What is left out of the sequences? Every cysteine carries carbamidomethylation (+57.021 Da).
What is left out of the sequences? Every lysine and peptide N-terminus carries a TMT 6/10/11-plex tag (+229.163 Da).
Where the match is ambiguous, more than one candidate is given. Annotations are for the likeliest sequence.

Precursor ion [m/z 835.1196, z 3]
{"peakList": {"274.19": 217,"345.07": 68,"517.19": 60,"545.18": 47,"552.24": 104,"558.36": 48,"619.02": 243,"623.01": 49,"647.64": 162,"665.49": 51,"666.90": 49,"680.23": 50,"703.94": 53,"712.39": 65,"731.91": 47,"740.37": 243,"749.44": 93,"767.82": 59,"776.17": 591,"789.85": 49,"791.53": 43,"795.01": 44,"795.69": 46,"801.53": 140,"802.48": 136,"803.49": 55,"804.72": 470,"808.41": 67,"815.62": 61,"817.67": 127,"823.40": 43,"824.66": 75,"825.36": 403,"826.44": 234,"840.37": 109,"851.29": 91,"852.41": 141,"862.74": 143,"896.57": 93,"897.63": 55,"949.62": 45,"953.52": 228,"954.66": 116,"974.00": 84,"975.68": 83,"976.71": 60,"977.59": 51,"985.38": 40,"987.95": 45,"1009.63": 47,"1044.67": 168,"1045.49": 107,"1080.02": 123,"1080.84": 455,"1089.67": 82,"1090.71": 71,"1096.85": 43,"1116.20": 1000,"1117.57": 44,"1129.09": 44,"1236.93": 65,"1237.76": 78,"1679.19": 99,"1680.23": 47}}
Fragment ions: 274.19 (y3 +PTG); 345.07 (y4 +A); 558.36 (y7 +AAA); 825.36 (y10 +PAV); 896.57 (y11 +A); 953.52 (y12 +G); 749.44 (b5); 862.74 (b6 +I); 975.68 (b7 +L); 1089.67 (b9 +GG); 619.02 (b10^2 +F); 647.64 (b11^2 +G); 740.37 (b13^2 +EG); 776.17 (b14^2 +A); 804.72 (b15^2 +G); 840.37 (b16^2 +A); 974.00 (b19^2 +PAV); 1044.67 (b21^2 +AA); 1080.02 (b22^2 +A); 795.69 (b15-H2O^2); 826.44 (y10 isotope); 897.63 (y11 isotope); 954.66 (y12 isotope); 976.71 (b7 isotope); 1090.71 (b9 isotope)
First choice: SFVSVILGGFGEGAGAPAVAAAAPTG
Estimated confidence: good
Mods: only the fixed ones
Precursor error: +1.9 ppm
Bond coverage: 14 of 25

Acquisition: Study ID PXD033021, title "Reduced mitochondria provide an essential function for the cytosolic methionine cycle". The origin of the sample is Paratrimastix pyriformis. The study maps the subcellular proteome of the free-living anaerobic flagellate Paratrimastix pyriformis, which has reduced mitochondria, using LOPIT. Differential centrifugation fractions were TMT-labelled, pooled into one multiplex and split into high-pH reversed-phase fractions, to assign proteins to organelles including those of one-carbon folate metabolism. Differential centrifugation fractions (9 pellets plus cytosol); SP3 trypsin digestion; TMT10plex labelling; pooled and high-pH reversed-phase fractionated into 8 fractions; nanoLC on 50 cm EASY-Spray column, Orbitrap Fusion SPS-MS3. Sample details: material: cells; tmt channels: differential centrifugation subcellular fractions (LOPIT). Digestion: trypsin. Fragmentation: CID; instrument: Orbitrap Fusion. Fragment masses are of low resolution, good to about 0.5 m/z.